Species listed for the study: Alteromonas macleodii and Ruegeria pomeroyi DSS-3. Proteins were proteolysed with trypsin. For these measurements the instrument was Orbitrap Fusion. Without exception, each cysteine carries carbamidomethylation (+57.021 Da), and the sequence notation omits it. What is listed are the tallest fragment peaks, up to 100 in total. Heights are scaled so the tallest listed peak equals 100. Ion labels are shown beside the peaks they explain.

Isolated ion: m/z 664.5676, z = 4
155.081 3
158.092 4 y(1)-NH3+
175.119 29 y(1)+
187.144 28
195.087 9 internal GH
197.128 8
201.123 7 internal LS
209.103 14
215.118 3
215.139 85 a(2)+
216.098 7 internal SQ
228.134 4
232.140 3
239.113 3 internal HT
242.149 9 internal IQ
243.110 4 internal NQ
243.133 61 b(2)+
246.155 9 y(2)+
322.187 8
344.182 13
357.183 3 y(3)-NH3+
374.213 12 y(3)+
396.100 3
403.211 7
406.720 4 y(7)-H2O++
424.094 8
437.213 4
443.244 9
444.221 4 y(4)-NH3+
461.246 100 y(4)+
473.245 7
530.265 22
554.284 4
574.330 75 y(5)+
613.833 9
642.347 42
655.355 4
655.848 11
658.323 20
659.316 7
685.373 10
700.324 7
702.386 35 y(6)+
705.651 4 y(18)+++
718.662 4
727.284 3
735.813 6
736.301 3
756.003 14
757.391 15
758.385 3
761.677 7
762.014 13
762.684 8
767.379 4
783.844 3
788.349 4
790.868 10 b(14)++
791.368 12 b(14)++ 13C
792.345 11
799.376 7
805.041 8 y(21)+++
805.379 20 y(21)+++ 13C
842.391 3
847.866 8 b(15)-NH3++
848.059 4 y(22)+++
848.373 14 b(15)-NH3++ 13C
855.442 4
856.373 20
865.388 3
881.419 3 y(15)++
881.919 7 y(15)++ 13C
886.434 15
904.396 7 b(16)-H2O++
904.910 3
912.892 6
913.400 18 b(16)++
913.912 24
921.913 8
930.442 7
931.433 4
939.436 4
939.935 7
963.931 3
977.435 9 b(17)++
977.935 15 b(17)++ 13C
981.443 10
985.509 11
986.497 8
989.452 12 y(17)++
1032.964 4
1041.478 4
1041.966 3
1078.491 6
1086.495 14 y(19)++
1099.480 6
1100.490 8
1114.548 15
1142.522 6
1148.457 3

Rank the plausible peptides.
LEIQGHTDSQGREEMNQQLSQAR, very strong, 99%
Probably mixed in: TLEVEVQGPGSGR/2 at m/z 664.84, with y(2)+ 232.14, b(3)+ 344.18, y(5)+ 473.25, y(6)+ 530.27, y(7)+ 658.32, y(8)+ 757.39, y(9)+ 886.43, y(10)+ 985.51, y(11)+ 1114.55